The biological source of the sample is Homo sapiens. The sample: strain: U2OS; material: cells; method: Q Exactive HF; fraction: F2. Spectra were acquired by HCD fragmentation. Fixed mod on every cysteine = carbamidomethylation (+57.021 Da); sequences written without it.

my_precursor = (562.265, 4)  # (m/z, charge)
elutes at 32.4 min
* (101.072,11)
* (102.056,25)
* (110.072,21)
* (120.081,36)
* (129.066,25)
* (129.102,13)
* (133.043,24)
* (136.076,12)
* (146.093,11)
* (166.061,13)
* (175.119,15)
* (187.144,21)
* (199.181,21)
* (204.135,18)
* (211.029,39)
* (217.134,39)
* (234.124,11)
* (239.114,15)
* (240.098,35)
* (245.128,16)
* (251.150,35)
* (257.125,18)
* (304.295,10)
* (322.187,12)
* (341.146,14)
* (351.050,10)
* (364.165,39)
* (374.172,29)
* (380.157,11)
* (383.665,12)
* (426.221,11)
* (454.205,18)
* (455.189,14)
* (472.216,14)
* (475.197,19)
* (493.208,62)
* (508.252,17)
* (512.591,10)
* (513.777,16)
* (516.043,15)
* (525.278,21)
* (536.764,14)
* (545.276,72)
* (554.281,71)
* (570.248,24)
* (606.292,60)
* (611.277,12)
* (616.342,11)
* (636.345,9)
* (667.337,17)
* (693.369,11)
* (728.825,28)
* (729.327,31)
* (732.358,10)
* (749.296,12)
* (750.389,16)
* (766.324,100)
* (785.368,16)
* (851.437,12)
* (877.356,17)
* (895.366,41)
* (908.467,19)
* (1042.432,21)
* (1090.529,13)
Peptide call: [Acetyl]-HYVIHTGEKPFECLECGK
Reliability: strong, 90%
Modifications: acetylation on the N-terminus
Chemical formula: C99H148N26O30S2
Backbone bonds with an ion: 8 of 17
Neutral mass: 2245.031 Da
Residues whose order the peaks leave open: H1-K9, G17-K18
Marked peaks: 204.135 -> y2, 364.165 -> y3, 493.208 -> y4, 606.292 -> y5, 766.324 -> y6, 383.665 -> y6^2, 895.366 -> y7, 1042.432 -> y8, 570.248 -> y9^2, 554.281 -> b9^2, 129.102 -> y1-H2O, 475.197 -> y4-H2O, 749.296 -> y6-NH3, 877.356 -> y7-H2O, 1090.529 -> b9-NH3, 545.276 -> b9-H2O^2, 667.337 -> b11-H2O^2, 732.358 -> b12-NH3^2, 217.134 -> internal PF-CO, 239.114 -> internal HT, 245.128 -> internal PF, 251.150 -> internal IH, 374.172 -> internal PFE, 102.056 -> imm. E, 110.072 -> imm. H, 120.081 -> imm. F, 133.043 -> imm. C(cam), 136.076 -> imm. Y